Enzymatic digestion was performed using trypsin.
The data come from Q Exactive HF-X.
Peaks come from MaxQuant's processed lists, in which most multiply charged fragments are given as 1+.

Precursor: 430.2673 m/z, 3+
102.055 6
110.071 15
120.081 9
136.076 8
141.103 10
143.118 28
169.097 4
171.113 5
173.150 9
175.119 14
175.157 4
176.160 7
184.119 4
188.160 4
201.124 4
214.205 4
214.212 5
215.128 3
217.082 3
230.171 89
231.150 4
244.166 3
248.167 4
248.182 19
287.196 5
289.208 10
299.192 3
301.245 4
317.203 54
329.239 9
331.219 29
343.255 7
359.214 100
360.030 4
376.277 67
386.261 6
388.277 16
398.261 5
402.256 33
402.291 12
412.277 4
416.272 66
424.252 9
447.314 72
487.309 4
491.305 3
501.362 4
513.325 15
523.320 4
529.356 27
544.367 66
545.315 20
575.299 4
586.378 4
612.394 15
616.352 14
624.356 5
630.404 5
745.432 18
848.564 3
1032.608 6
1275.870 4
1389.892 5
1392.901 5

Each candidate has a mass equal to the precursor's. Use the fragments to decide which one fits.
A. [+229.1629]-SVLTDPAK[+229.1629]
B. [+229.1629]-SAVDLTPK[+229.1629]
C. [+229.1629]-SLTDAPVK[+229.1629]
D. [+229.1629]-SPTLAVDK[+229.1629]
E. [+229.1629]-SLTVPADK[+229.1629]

The answer is A, [+229.1629]-SVLTDPAK[+229.1629]. Tally of matched b and y ions: 8 for A, 3 for B, 2 for C, 3 for D and 4 for E.

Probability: 0.99
Ions assigned: 376.277 = y1, 447.314 = y2, 544.367 = y3, 317.203 = b1, 416.272 = b2, 529.356 = b3, 630.404 = b4, 745.432 = b5, 398.261 = b2-H2O, 612.394 = b4-H2O, 289.208 = a1, 388.277 = a2, 501.362 = a3, 141.103 = internal PA-CO, 169.097 = internal PA, 217.082 = internal TD, 230.171 = cleaved tag